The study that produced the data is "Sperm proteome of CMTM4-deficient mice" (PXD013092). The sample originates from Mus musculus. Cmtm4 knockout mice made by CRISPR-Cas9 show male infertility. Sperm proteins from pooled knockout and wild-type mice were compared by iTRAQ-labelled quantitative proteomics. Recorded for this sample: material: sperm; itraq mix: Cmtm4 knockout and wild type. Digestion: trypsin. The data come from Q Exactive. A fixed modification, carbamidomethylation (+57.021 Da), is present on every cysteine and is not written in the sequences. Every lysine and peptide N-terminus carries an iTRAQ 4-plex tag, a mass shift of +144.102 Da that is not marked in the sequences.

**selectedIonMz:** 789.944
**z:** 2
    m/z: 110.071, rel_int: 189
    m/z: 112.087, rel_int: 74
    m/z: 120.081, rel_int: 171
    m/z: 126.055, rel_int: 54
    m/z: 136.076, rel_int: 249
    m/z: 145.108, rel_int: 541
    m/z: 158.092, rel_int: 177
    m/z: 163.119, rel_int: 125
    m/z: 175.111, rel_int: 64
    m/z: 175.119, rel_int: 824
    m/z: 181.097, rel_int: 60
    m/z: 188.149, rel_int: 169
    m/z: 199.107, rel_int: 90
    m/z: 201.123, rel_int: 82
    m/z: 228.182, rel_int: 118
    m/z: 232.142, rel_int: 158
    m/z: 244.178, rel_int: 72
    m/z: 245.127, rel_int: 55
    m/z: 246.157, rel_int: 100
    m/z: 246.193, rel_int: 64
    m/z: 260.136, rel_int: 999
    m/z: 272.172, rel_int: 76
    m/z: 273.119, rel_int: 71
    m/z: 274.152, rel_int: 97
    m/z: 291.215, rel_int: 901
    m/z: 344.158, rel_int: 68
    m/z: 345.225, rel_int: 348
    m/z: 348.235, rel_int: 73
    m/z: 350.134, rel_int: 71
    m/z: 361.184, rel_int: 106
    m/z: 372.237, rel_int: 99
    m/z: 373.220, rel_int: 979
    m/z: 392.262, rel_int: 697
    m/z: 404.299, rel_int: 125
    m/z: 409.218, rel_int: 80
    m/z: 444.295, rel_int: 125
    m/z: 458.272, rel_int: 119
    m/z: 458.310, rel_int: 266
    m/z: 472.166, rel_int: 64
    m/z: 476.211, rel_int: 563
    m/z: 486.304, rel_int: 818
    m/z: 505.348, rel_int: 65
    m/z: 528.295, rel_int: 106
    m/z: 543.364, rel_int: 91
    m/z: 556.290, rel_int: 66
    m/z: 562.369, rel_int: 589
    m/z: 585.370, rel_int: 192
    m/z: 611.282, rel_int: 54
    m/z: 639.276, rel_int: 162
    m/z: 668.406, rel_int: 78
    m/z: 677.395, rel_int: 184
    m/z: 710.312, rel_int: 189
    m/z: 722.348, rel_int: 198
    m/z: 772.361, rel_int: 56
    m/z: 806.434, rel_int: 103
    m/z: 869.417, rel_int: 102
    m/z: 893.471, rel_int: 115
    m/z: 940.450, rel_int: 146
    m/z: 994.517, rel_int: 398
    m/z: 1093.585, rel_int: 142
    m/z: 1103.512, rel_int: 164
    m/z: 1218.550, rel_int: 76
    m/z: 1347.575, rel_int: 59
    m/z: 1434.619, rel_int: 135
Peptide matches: {"DILVTSEDGITK": "99%"}
Modified residues: only the fixed ones
Monoisotopic mass: 1577.8756 Da
Matched intensity: 56%
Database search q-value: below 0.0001
Fragment matches: y1 = 291.215 | y2 = 392.262 | y3 = 505.348 | y4 = 562.369 | y5 = 677.395 | y6 = 806.434 | y7 = 893.471 | y8 = 994.517 | y9 = 1093.585 | b1 = 260.136 | b2 = 373.220 | b3 = 486.304 | b4 = 585.370 | b5-H2O = 668.406 | a1 = 232.142 | a2 = 345.225 | a3 = 458.310 | int VT = 201.123 | intact tag = 145.108